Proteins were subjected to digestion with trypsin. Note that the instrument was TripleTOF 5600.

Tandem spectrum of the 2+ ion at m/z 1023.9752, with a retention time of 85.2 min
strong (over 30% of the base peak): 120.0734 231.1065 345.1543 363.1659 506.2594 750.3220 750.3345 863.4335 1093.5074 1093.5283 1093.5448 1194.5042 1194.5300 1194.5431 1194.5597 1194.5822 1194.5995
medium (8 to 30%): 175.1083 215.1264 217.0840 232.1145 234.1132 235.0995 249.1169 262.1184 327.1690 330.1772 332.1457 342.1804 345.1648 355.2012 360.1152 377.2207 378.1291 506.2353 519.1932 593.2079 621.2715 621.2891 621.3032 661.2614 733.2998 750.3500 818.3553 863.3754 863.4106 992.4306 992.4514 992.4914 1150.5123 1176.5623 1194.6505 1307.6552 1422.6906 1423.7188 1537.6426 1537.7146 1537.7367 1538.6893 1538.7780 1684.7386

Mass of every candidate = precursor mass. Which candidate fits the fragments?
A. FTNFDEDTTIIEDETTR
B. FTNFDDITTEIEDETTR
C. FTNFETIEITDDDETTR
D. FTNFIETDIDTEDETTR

Best fit: B
The b and y ion matches total 8 for A, 12 for B, 7 for C and 8 for D.

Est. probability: 99%
Labelled peaks:
345.1543  b3-H2O
363.1659  b3
506.2594  y4
750.3220  y6
1093.5074  y9
1194.5431  y10
332.1457  int(TTE)
377.2207  y3
378.1291  int(FDD)
621.2891  y5
733.2998  y6-NH3
863.4106  y7
992.4514  y8
1307.6552  y11
1537.7146  y13
1684.7386  y14